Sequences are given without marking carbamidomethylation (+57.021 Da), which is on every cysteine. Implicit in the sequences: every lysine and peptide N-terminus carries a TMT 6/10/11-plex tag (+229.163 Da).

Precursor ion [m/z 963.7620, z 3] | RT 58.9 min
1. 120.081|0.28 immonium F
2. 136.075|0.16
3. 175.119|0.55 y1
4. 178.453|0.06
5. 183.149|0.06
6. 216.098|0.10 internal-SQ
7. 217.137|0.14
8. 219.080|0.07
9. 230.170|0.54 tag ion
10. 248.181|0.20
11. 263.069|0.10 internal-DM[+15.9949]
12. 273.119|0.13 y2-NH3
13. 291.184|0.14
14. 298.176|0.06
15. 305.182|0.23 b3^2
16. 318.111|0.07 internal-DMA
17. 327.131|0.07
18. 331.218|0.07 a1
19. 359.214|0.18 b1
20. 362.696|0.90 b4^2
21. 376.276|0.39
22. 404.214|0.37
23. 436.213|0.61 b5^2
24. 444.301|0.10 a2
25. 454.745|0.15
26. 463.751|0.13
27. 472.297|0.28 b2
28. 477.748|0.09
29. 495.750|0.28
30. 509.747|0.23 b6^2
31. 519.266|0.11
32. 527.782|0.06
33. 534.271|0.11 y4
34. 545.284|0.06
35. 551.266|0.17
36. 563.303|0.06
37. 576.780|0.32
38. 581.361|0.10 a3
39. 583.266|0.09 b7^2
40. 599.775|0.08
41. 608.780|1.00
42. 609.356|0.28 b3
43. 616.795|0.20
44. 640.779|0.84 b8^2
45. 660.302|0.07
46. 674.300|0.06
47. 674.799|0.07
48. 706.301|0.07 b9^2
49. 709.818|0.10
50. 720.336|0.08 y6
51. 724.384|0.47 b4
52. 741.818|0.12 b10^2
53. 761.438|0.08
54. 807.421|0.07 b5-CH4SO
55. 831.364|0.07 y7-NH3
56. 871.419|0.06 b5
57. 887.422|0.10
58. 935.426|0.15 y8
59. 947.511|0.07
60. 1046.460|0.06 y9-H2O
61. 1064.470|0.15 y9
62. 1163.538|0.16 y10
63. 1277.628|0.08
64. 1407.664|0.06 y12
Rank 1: ELHDM[+15.9949]FM[+15.9949]DMAMLVESQGEMIDR, probability 99%
Modified residues: oxidation on M5 and oxidation on M7
Mass error: -2.9 ppm
Backbone bonds with an ion: 16 of 21
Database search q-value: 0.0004
Protein match: Syntaxin-1A (Stx1a, P32851)
Measured neutral mass: 2888.264 Da
Order not fixed by the main ion series: M11-L12, S15-Q16, G17-E18, M19-D21

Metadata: Sample: Rattus norvegicus. Conditions of this sample: material: whole brain. Digestion was done with trypsin. How were the spectra acquired? On Orbitrap Fusion, using HCD.